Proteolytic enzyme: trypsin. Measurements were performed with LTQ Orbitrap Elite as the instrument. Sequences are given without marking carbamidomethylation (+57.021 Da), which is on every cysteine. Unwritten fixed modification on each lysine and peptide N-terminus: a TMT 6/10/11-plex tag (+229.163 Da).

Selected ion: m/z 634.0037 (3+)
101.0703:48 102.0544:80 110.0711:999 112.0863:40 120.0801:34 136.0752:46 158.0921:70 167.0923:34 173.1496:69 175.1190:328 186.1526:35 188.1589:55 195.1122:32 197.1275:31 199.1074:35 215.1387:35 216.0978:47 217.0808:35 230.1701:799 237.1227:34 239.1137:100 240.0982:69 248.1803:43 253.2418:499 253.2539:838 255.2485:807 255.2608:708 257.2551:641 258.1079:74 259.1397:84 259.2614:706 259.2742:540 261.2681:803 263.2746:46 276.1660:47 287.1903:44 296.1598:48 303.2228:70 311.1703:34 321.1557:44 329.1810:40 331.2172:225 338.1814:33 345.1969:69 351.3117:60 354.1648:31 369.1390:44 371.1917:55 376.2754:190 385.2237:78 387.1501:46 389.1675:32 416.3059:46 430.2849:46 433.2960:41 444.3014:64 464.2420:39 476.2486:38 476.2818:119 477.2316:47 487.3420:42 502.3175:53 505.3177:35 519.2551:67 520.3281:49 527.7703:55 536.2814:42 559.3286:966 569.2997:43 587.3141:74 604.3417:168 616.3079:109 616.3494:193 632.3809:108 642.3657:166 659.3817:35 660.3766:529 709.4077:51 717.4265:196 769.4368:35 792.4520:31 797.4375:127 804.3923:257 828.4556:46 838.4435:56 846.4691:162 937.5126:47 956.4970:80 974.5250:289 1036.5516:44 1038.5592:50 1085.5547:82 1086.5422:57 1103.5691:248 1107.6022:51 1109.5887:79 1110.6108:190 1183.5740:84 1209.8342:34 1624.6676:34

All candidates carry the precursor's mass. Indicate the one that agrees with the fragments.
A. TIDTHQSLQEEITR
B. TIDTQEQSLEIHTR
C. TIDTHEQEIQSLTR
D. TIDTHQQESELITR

The answer is C. How many b and y ions match? 8 for A, 6 for B, 15 for C and 8 for D.

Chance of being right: 99%
What each peak is: 175.12 y1 | 276.17 y2 | 476.28 y4 | 604.34 y5 | 717.43 y6 | 846.47 y7 | 974.53 y8 | 1103.57 y9 | 331.22 b1 | 444.30 b2 | 559.33 b3 | 660.38 b4 | 797.44 b5 | 527.77 b7^2 | 1183.57 b8 | 158.09 y1-NH3 | 259.14 y2-NH3 | 587.31 y5-NH3 | 828.46 y7-H2O | 1085.55 y9-H2O | 1086.54 y9-NH3 | 642.37 b4-H2O | 519.26 b7-NH3^2 | 303.22 a1 | 416.31 a2 | 632.38 a4 | 769.44 a5 | 311.17 internal-IQS-H2O | 329.18 internal-IQS | 369.14 internal-EQE-H2O | 371.19 internal-QEI | 387.15 internal-EQE | 101.07 imm Q | 102.05 imm E | 110.07 imm H | 112.09 imm R-NH3 | 230.17 whole tag